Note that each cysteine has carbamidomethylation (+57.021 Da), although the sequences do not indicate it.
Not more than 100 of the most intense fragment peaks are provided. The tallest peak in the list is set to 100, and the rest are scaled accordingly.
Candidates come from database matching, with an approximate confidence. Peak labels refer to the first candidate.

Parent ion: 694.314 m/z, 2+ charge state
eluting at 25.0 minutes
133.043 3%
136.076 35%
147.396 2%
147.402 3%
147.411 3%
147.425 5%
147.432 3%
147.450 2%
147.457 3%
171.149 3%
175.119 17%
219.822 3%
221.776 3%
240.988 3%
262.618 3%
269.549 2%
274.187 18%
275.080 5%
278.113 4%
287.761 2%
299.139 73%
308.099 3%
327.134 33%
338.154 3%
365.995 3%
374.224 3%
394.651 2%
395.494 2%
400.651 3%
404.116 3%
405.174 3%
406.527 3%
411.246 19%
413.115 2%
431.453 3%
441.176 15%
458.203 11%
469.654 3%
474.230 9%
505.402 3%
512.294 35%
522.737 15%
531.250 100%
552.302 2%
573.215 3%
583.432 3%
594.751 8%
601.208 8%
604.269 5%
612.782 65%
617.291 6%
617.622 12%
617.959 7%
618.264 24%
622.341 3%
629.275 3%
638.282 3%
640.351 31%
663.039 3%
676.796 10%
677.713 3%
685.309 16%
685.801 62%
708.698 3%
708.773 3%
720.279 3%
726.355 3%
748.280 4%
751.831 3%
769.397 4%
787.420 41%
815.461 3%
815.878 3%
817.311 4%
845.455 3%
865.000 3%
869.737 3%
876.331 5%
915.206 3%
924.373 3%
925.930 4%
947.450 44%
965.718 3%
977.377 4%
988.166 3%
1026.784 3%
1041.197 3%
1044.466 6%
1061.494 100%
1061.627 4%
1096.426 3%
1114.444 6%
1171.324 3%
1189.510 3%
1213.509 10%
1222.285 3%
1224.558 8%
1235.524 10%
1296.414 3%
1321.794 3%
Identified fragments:
* 133.043 = immonium C(cam)
* 136.076 = immonium Y
* 175.119 = y1
* 274.187 = y2
* 275.080 = internal NC
* 278.113 = internal YN
* 299.139 = a2
* 327.134 = b2
* 411.246 = y3
* 441.176 = b3
* 474.230 = y7++
* 512.294 = y4
* 522.737 = y8-NH3++
* 531.250 = y8++
* 573.215 = a4
* 601.208 = b4
* 604.269 = y9-NH3++
* 612.782 = y9++
* 622.341 = y5-H2O
* 640.351 = y5
* 685.309 = p-H2O++
* 685.801 = p-NH3++
* 720.279 = a5
* 748.280 = b5
* 787.420 = y6
* 876.331 = b6
* 947.450 = y7
* 977.377 = b7
* 1044.466 = y8-NH3
* 1061.494 = y8
* 1096.426 = b8-H2O
* 1114.444 = b8
* 1213.509 = b9
* 1224.558 = y9
Candidate sequences: {"YYNCFQTHVR": 0.99}
Modified residues: only the fixed ones | Calculated mass: 1386.6139 Da | Intensity explained: 76% | Observed mass: 1386.613 Da

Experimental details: Sample conditions: run type: standard. Method used for fragmentation: HCD. Source: synthetic peptides.